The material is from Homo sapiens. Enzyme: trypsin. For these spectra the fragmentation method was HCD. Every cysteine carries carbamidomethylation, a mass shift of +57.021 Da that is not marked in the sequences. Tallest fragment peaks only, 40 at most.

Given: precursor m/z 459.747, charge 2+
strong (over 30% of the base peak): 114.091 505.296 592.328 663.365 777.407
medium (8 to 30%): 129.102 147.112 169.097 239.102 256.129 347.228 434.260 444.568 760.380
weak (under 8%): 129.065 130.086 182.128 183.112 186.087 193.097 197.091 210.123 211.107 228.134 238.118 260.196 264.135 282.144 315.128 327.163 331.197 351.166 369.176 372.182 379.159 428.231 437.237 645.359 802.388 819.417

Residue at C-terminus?
Lysine, symbol K.

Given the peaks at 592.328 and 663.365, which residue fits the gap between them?
Observed 71.037, residue mass 71.037, matched to alanine (A).

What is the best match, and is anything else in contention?
[Acetyl]-VNASASSLK
Posterior probability: 99%

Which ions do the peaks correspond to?
114.091 a1, 129.102 y1-H2O, 130.086 y1-NH3, 147.112 y1, 186.087 int(NA), 228.134 a2, 238.118 b2-H2O, 239.102 b2-NH3, 256.129 b2, 260.196 y2, 327.163 b3, 347.228 y3, 434.260 y4, 505.296 y5, 592.328 y6, 645.359 y7-H2O, 663.365 y7, 760.380 y8-NH3, 777.407 y8

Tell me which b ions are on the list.
b2 and b3.

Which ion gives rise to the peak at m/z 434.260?
Peak at m/z 434.260, assigned y4: the last 4 residues (SSLK), charge 1+.

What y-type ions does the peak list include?
y1, y2, y3, y4, y5, y6, y7 and y8.